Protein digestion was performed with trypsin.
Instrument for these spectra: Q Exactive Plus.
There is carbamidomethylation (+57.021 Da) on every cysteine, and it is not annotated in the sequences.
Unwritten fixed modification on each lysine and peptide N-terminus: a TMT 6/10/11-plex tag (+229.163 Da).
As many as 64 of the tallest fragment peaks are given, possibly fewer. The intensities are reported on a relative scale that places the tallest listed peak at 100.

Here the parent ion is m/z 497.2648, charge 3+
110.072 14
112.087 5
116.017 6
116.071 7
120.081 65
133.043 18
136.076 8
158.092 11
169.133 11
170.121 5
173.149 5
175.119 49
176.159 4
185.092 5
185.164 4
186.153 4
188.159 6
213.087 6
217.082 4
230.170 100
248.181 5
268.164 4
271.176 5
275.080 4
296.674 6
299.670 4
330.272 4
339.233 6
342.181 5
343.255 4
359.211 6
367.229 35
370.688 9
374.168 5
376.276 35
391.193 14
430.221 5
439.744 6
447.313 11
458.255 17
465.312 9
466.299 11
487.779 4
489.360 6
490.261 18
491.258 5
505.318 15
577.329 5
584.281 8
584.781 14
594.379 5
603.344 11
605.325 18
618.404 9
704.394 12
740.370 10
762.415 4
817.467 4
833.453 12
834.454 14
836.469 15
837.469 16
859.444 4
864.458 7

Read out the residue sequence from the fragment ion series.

Neutral mass 1488.773 Da (precursor m/z 497.2648, 3+).

With water plus a proton (19.018) as the starting point, the y ladder from the C-terminus reads:
y1 175.119: +156.101 = R
y3 391.193: +216.074 = perhaps D + T, or E + S (order unknown)
y4 490.261: +99.068 = V
y5 603.344: +113.083 = L/I
y 864.458: +261.114 = perhaps F + N (order unknown)
Last y ion to whole peptide (MH+): 625.32 = a gap that this step does not resolve

The b ladder begins at 1.007 (a proton) and is read from the N-terminus:
b1 367.229: +366.222 = H with the terminal +229.16
b2 466.299: +99.070 = V
b 740.370: +274.071 = perhaps C(+57.02) + N (order unknown)

From b 466.299, y 864.458 and the neutral mass: 160.03 = C(+57.02)
From b 740.370, y 864.458 and the neutral mass: 114.04 = maybe N, or G + G
From b 740.370, y 603.344 and the neutral mass: 147.07 = F

These singly charged ions give only part of the sequence: HVC{114.04}FLV{216.074}R. L stands for leucine or isoleucine, which have the same mass.

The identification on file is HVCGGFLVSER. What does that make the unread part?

Gap 114.04 -> GG (114.043)
Gap 216.074 -> SE (216.075)
Calculated mass 1488.771 Da; observed 1488.773 Da.

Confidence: 99%
Matched peaks: 110.072 -> imm. H | 112.087 -> imm. R-NH3 | 120.081 -> imm. F | 133.043 -> imm. C(cam) | 158.092 -> y1-NH3 | 175.119 -> y1 | 230.170 -> cleaved tag | 275.080 -> CGG internal | 339.233 -> a1 | 342.181 -> b4²⁺ | 367.229 -> b1 | 370.688 -> b5²⁺ | 374.168 -> y3-NH3 | 391.193 -> y3 | 466.299 -> b2 | 490.261 -> y4 | 491.258 -> p-H2O³⁺ | 603.344 -> y5 | 740.370 -> b5 | 864.458 -> y8